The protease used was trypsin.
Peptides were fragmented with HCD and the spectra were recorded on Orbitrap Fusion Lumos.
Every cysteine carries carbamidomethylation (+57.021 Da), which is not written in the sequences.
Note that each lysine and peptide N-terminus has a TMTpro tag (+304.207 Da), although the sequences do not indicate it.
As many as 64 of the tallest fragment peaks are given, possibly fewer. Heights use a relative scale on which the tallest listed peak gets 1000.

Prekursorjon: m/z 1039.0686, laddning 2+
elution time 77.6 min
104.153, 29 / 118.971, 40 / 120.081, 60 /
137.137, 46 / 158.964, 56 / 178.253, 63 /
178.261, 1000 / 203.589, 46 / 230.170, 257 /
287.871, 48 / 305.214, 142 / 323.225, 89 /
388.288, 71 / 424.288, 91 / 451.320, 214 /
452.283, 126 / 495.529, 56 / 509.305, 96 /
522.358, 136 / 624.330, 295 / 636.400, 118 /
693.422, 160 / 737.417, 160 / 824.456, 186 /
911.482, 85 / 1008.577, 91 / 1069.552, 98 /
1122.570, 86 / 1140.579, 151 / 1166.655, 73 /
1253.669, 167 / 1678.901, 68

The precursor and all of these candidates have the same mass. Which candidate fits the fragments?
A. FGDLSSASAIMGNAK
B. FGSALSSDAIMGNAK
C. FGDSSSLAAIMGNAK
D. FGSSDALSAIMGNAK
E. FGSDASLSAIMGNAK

FGDLSSASAIMGNAK, listed as A. b and y ions matched to peaks: 15 for A, 11 for B, 12 for C, 11 for D and 11 for E.

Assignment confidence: almost certain, 99%
Assignments:
immonium F	120.081
tag ion	305.214
a1	424.288
y1	451.320
b1	452.283
b2	509.305
y2	522.358
b3	624.330
y3	636.400
y4	693.422
b4	737.417
b5	824.456
b6	911.482
y7	1008.577
b8	1069.552
b9-H2O	1122.570
b9	1140.579
y9	1166.655
b10	1253.669